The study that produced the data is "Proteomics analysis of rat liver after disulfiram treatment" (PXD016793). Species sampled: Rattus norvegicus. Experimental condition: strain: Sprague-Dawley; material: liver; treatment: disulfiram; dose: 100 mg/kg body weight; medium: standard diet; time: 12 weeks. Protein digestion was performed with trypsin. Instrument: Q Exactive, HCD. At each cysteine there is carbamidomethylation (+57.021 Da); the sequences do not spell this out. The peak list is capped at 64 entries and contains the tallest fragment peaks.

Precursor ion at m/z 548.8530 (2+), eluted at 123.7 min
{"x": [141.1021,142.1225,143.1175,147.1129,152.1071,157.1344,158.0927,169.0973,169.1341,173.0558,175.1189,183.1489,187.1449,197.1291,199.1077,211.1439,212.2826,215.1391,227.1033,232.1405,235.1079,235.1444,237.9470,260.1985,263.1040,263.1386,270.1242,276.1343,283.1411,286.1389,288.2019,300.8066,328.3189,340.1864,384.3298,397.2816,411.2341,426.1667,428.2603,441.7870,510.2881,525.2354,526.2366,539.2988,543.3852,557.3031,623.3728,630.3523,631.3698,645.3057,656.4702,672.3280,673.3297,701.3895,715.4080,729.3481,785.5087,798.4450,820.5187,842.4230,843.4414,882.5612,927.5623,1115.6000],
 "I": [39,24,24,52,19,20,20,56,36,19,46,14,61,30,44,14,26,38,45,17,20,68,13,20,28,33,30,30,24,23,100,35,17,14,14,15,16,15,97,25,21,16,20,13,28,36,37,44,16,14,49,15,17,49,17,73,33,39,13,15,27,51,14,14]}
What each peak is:
- 147.1129: y1
- 187.1449: a2
- 197.1291: b2-H2O
- 215.1391: b2
- 260.1985: y2
- 441.7870: y8^2
- 543.3852: y5
- 656.4702: y6
- 785.5087: y7
- 882.5612: y8
What it could be:
1) LTPELGLILK 0.99
Molecular formula: C52H93N11O14
Monoisotopic mass: 1095.6903 Da
Mass error: +1.0 ppm
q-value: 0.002
Residues whose order the peaks leave open: L1-T2, G6-I8
Likely co-fragmented peptide: VYFDFQIGDEPVGR (3+, m/z 547.93): y1 175.1189, y2 232.1405, b2 263.1386, y4 428.2603, b4 525.2354, y5 557.3031, y6 672.3280, y7 729.3481